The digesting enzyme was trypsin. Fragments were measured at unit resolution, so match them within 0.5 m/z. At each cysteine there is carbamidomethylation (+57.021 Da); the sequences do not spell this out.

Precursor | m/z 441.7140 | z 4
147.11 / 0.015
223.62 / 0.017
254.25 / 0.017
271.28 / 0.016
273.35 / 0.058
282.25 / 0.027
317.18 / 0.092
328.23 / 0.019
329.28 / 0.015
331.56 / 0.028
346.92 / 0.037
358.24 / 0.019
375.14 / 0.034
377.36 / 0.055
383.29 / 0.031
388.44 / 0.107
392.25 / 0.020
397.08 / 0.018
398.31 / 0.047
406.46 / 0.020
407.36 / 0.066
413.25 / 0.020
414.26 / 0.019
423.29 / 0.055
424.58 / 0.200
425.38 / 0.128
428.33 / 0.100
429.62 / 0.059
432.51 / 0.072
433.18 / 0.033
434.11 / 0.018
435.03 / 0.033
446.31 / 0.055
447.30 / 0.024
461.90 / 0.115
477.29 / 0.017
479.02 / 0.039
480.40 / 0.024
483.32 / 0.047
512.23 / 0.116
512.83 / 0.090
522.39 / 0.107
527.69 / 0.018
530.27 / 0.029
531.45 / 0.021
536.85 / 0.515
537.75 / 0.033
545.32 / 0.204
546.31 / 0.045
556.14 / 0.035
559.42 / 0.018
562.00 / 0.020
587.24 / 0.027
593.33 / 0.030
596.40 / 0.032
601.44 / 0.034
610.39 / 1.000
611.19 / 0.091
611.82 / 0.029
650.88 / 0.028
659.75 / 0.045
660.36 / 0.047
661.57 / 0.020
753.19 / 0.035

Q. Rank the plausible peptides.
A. NRDHATFDDFVEGLK (prob. 0.99)

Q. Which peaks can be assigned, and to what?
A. 317.18 (y3), 428.33 (y4-H2O), 446.31 (y4), 461.90 (y8^2), 536.85 (b9^2), 545.32 (y5), 546.31 (y5 iso1), 610.39 (b10^2), 659.75 (b11^2)

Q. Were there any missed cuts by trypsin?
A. n = 1; after R2.